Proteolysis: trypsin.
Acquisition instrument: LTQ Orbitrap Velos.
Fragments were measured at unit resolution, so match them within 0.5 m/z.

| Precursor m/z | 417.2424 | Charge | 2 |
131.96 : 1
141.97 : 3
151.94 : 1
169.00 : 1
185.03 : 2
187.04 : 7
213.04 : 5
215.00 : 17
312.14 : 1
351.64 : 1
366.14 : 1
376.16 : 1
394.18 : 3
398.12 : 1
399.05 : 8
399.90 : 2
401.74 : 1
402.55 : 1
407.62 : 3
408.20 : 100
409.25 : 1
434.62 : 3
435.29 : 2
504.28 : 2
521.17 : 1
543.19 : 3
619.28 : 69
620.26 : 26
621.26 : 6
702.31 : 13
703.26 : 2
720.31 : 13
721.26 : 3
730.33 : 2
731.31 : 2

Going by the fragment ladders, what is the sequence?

The precursor appears at m/z 417.2424 with charge 2+; its neutral mass is 832.470 Da.

Starting from water plus a proton (19.018), the y series reads from the C-terminus:
y ion 376.16: +357.14 = a gap of unknown composition
y ion 504.28: +128.12 = K/Q
y ion 619.28: +115.00 = D
y ion 720.31: +101.03 = T
The last y ion falls 113.17 short of MH+, which corresponds to L/I

Starting from a proton (1.007), the b series reads from the N-terminus:
b2 215.00: +213.99 = a gap that fits D + V, or L/I + T (order open)
b ion 702.31: +487.31 = a gap of unknown composition
Last b -> MH+ - H2O (whole peptide): 113.16 = L/I

Across the two ladders, b 702.31 to the complement of y 376.16: 243.99 = a gap that fits D + E, or F + P, or L/I + M, or M(+15.99) + P (order open)

Together the steps give LTD(K/Q)<243.99>L, with each open stretch written as its mass. Read L as L or I.

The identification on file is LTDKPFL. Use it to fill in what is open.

The gap of 243.99 is PF, calculated 244.121.
Peptide mass: 832.469 Da (calculated).

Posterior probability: 99%
Assignments:
187.04 a2+
215.00 b2+
376.16 y3+
408.20 prec-H2O++
504.28 y4+
619.28 y5+
620.26 y5+ 13C
702.31 b6+
720.31 y6+
721.26 y6+ 13C